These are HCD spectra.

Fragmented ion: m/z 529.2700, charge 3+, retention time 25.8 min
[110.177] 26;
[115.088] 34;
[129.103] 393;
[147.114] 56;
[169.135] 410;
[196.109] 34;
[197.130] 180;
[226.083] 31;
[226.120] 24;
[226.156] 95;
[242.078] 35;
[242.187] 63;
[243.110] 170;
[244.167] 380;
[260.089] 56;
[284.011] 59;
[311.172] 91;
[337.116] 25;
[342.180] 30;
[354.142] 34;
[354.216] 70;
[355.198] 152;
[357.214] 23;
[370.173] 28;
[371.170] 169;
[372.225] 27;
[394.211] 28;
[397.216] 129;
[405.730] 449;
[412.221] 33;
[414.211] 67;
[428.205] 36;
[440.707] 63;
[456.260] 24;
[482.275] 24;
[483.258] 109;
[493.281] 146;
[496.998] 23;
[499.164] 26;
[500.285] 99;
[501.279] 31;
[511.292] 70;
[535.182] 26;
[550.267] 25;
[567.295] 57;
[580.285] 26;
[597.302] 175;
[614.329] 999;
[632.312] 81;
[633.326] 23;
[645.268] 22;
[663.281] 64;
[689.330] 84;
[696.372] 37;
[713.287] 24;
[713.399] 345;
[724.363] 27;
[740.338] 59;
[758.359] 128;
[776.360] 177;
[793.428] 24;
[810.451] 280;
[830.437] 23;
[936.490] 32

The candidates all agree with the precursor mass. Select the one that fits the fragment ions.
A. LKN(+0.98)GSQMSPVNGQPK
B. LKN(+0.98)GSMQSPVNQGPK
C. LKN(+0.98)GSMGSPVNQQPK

It is C, LKN(+0.98)GSMGSPVNQQPK. b and y ions matched: 5 for A, 5 for B and 13 for C.

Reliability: 90%
Annotation:
129.10,y1-H2O
147.11,y1
169.14,int(PV-CO)
197.13,int(PV)
226.12,int(QP)
226.16,y2-H2O
242.08,int(N(+0.98)GS-H2O)
242.19,b2
243.11,int(NQ)
244.17,y2
260.09,int(N(+0.98)GS)
311.17,int(PVN)
342.18,int(VNQ)
354.22,y3-H2O
355.20,y3-NH3
357.21,b3
371.17,int(NQQ)
372.23,y3
397.22,y7-NH3^2
405.73,y7^2
428.21,b9-H2O^2
482.28,y4-H2O
483.26,b5-H2O
500.29,y4
567.30,int(PVNQQ)
597.30,y5-NH3
614.33,y5
632.31,b6
689.33,b7
696.37,y6-NH3
713.40,y6
758.36,b8-H2O
776.36,b8
793.43,y7-NH3
810.45,y7
936.49,y9-H2O